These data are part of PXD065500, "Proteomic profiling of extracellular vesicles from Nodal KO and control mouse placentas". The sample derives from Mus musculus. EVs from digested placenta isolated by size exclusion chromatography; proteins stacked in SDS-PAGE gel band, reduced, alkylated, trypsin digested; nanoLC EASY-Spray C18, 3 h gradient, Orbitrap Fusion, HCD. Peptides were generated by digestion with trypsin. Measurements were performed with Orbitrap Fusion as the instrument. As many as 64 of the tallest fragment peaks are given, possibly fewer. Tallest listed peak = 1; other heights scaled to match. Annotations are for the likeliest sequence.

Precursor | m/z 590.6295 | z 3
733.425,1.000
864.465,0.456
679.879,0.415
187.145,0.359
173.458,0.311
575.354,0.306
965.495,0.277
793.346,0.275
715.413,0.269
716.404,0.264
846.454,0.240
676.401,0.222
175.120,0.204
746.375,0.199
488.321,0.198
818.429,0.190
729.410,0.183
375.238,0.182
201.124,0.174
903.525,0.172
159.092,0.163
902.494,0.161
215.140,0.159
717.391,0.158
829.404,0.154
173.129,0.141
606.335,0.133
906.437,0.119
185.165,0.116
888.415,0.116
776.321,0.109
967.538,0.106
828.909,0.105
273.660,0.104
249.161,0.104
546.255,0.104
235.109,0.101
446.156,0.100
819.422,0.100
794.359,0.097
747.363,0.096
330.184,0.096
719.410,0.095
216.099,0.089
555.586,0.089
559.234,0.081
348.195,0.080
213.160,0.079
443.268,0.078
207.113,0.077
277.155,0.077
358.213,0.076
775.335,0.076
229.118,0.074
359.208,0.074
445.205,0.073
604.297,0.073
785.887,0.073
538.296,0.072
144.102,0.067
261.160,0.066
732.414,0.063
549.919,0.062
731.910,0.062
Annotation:
175.120 y1
375.238 y3
488.321 y4
575.354 y5
676.401 y6
733.425 y7
864.465 y8
235.109 b2
348.195 b3
793.346 b7
358.213 y3-NH3
715.413 y7-H2O
716.404 y7-NH3
846.454 y8-H2O
330.184 b3-H2O
445.205 b4-NH3
546.255 b5-NH3
775.335 b7-H2O
776.321 b7-NH3
888.415 b8-H2O
207.113 a2
173.129 internal SI-CO
187.145 internal LT-CO
201.124 internal SI
215.140 internal LT
216.099 internal NT
229.118 internal DI
446.156 internal NTDD
794.359 b7 iso1
Suggested sequence: FSINTDDIMGTSLTVR
Chance of being right: 99%
Mods: none; Formula: C75H124N20O27S; Error: +0.1 ppm; Bond coverage: 10 of 15; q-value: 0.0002; Species: Mus musculus